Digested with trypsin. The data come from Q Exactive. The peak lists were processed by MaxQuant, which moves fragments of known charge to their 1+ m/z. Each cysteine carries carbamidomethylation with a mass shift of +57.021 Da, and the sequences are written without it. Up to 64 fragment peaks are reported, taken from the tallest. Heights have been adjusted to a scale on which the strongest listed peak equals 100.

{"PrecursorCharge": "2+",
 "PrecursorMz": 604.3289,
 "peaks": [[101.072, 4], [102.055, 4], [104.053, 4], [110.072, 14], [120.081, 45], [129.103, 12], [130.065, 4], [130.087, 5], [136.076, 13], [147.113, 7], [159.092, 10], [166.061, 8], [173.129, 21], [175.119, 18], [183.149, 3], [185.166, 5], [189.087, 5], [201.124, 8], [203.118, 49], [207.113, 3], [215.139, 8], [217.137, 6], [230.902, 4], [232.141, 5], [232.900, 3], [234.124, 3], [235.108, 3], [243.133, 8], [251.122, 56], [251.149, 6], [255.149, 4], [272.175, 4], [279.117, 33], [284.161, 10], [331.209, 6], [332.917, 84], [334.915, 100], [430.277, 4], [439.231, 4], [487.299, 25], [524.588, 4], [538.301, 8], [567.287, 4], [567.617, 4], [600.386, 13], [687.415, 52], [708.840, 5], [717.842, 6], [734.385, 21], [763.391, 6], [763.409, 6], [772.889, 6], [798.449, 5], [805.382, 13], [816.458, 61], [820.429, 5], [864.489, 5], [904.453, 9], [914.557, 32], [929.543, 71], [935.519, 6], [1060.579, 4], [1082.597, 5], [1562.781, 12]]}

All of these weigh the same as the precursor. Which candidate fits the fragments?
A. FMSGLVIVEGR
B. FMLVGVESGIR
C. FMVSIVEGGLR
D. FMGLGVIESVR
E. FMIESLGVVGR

E = FMIESLGVVGR. Number of matched b and y ions: 5 for A, 5 for B, 4 for C, 4 for D and 11 for E.

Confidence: 99%
Assignments:
  102.055 immonium E
  104.053 immonium M
  120.081 immonium F
  173.129 internal-SL-CO
  175.119 y1
  201.124 internal-SL
  215.139 internal-IE-CO
  232.141 y2
  243.133 internal-IE
  251.122 a2
  279.117 b2
  331.209 y3
  430.277 y4
  487.299 y5
  600.386 y6
  687.415 y7
  798.449 y8-H2O
  816.458 y8
  929.543 y9
  1060.579 y10